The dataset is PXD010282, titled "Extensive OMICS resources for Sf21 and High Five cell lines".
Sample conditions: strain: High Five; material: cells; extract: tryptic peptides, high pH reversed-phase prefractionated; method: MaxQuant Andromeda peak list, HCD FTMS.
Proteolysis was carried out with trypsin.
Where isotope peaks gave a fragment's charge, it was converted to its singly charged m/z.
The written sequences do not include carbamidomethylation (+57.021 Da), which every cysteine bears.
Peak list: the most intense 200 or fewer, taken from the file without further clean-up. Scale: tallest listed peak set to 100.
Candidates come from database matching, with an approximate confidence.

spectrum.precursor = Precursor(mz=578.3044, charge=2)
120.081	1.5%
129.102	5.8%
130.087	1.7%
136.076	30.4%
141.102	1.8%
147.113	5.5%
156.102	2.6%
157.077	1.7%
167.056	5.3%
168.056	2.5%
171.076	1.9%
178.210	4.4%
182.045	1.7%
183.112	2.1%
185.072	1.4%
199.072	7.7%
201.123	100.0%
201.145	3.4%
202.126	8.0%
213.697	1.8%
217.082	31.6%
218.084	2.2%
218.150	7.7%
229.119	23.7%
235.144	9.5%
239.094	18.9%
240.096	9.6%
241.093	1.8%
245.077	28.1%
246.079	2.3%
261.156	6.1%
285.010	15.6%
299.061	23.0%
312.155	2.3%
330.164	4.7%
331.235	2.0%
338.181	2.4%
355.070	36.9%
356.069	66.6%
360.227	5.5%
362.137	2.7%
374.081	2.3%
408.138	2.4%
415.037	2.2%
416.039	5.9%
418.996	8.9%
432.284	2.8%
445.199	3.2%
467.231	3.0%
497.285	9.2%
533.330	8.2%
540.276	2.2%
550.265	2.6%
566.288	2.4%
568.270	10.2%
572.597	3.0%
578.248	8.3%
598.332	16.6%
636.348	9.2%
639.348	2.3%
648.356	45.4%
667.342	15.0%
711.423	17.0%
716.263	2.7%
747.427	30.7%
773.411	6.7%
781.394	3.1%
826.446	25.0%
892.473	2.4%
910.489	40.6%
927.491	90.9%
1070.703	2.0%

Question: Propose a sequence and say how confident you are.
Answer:
1) DITDITHVNK 0.99

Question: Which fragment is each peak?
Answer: 201.123 -> a2+, 927.491 -> y8+, 826.446 -> y7+, 229.119 -> b2+, 711.423 -> y6+, 598.332 -> y5+, 497.285 -> y4+, 202.126 -> a2+ M+1, 261.156 -> y2+, 129.102 -> y1-H2O+, 147.113 -> y1+, 360.227 -> y3+, 330.164 -> b3+, 445.199 -> b4+, 338.181 -> int THV, 312.155 -> b3-H2O+, 540.276 -> b5-H2O+, 130.087 -> y1-NH3+

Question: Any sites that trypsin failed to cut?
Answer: No, none.

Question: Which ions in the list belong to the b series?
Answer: b2, b3 and b4.